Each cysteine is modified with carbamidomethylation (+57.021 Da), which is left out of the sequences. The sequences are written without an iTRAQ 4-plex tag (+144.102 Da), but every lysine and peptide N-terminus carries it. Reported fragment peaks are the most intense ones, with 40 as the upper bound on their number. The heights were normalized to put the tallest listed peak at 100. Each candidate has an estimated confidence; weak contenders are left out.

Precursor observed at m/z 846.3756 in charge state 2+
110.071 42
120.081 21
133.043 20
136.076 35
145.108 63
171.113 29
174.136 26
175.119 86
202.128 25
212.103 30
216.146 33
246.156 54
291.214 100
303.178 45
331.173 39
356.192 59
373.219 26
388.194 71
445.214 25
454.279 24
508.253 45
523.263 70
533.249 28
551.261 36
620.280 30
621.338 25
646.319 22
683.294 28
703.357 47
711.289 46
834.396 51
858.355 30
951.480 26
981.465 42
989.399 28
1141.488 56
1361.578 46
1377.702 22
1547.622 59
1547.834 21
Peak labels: 175.119 is y1, 373.219 is y3, 533.249 is y4, 703.357 is y6, 834.396 is y7, 981.465 is y8, 1141.488 is y9, 1361.578 is y11, 202.128 is b1, 331.173 is b2, 388.194 is b3, 551.261 is b4, 711.289 is b5, 858.355 is b6, 989.399 is b7, 356.192 is y3-NH3, 174.136 is a1, 303.178 is a2, 523.263 is a4, 683.294 is a5, 171.113 is internal-GL, 120.081 is immonium F, 133.043 is immonium C(cam), 136.076 is immonium Y, 145.108 is cleaved tag
Sequence: GEGYCFMGLCPTR
Estimated confidence: almost certain, 99%
Runners-up: -
Modifications: only the fixed ones
Theoretical neutral mass: 1690.7388 Da
Mass error: -1.2 ppm
Intensity explained: 65%
Backbone bonds with an ion: 10 of 12
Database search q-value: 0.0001
Protein's organism: Mus musculus
Cleavage: one end was not made by the enzyme
Residues the ladder does not order: G8-L9, P11-T12

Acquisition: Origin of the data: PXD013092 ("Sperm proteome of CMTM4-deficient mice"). The material is from Mus musculus. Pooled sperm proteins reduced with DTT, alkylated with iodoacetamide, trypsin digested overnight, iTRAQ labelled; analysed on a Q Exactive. Sample conditions: material: sperm; itraq mix: Cmtm4 knockout and wild type. The peptides come from proteins digested with trypsin. Spectra from Q Exactive.